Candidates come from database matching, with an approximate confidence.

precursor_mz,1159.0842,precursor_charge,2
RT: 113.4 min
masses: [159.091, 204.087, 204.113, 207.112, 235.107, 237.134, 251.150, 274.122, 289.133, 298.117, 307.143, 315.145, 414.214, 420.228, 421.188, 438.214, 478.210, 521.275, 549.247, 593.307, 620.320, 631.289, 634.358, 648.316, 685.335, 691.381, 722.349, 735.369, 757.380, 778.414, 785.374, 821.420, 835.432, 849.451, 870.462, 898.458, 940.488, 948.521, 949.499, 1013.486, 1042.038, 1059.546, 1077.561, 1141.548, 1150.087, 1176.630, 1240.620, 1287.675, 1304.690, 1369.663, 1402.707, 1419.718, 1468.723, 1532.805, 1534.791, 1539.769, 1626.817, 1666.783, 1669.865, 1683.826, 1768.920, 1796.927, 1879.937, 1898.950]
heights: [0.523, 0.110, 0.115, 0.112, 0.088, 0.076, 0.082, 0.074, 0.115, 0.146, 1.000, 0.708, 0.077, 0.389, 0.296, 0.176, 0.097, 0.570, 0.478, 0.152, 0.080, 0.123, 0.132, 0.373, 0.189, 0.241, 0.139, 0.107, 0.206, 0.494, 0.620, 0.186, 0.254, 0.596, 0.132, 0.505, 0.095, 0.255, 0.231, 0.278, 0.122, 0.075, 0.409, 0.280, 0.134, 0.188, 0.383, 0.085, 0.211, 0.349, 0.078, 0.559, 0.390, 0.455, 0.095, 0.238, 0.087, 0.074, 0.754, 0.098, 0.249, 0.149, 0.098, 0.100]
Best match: AYWQVHLDQVEVASGLTLC[Carbamidomethyl]K
Certainty: 99%
PTMs: carbamidomethylation on C19; Formula: C104H161N27O31S; Intensity explained: 88%; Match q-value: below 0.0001
What each peak is:
307.143 → y(2)
1669.865 → y(15)
315.145 → int. WQ
785.374 → b(6)
849.451 → y(8)
521.275 → y(4)
1419.718 → y(13)
159.091 → immonium W
898.458 → b(7)
778.414 → y(7)
549.247 → b(4)
1532.805 → y(14)
1077.561 → y(10)
1468.723 → b(12)
420.228 → y(3)
1240.620 → b(10)
648.316 → b(5)
1369.663 → b(11)
421.188 → b(3)
1141.548 → b(9)
1013.486 → b(8)
948.521 → y(9)
835.432 → y(15)++
1768.920 → y(16)
691.381 → y(6)
1539.769 → b(13)
1304.690 → y(12)
757.380 → a(6)
685.335 → b(11)++
1176.630 → y(11)
1150.087 → precursor-H2O++
870.462 → a(7)
634.358 → y(5)
631.289 → b(5)-NH3
1042.038 → y(18)++
289.133 → y(2)-H2O
207.112 → a(2)
1683.826 → b(15)
1879.937 → b(17)-H2O
478.210 → int. YWQ
235.107 → b(2)
1287.675 → y(12)-NH3
251.150 → int. HL
620.320 → a(5)
414.214 → int. WQV
237.134 → int. VH
1059.546 → y(10)-H2O
274.122 → int. LC[Carbamidomethyl]
1666.783 → b(15)-NH3

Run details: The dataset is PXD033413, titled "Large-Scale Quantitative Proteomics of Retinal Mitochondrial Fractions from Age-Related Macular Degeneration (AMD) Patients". The sample material stems from Homo sapiens. Sample conditions: material: retinal pigment epithelium, organelle-enriched fraction; clinical group: early AMD (Minnesota Grading System stage 2). The digesting enzyme was trypsin. The spectra were recorded on Orbitrap Fusion Lumos.